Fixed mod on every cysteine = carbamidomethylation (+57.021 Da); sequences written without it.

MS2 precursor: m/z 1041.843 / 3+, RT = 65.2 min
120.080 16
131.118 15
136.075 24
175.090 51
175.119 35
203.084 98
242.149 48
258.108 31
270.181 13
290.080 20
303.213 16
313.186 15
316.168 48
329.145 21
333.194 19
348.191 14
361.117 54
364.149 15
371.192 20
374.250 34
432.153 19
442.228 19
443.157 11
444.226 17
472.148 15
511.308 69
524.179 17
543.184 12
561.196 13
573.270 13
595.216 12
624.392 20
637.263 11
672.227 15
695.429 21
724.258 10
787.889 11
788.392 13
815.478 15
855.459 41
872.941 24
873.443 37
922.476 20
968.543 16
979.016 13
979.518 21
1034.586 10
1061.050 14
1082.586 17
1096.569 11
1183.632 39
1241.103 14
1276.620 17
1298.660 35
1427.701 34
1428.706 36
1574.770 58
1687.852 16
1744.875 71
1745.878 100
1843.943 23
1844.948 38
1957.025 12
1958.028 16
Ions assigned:
175.119  y(1)
303.213  y(2)
374.250  y(3)
511.308  y(4)
624.392  y(5)
695.429  y(6)
855.459  y(7)
968.543  y(8)
1082.586  y(9)
1183.632  y(10)
1298.660  y(11)
1427.701  y(12)
1574.770  y(13)
787.889  y(13)++
1687.852  y(14)
1744.875  y(15)
872.941  y(15)++
1843.943  y(16)
922.476  y(16)++
1957.025  y(17)
979.016  y(17)++
203.084  b(2)
316.168  b(3)
444.226  b(4)
573.270  b(5)
175.090  a(2)
242.149  internal-LQ
258.108  internal-QE
270.181  internal-LVG
290.080  internal-CE
313.186  internal-ALQ
329.145  internal-QEA
348.191  internal-AYL
361.117  internal-EAC
364.149  internal-EAY
371.192  internal-LQE
432.153  internal-ACEA
442.228  internal-ALQE
524.179  internal-CEAY
120.080  immonium F
136.075  immonium Y
788.392  y(13)++ M+1
873.443  y(15)++ M+1
979.518  y(17)++ M+1
1428.706  y(12) M+1
1745.878  y(15) M+1
1844.948  y(16) M+1
1958.028  y(17) M+1
Best candidate: MALQEACEAYLVGLFEDTNLCAIHAKR (0.99)
PTMs: only the fixed ones
Elemental formula: C135H215N37O42S3
Bond coverage: 21 of 26
From protein: Histone H3.1 (H3C1, P68431)
Taxon: Homo sapiens
Precursor neutral mass: 3122.507 Da
Order not shown by the fragments: M1-A2, A6-Y10

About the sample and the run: The sample was taken from Homo sapiens. Sample conditions: clinical group: histologically normal; time: fetal; material: testis; extract: basic reversed-phase peptide fractionation; method: basic reversed-phase fractionation, LTQ Orbitrap Elite; fraction: 21. The peptide ions were fragmented by HCD.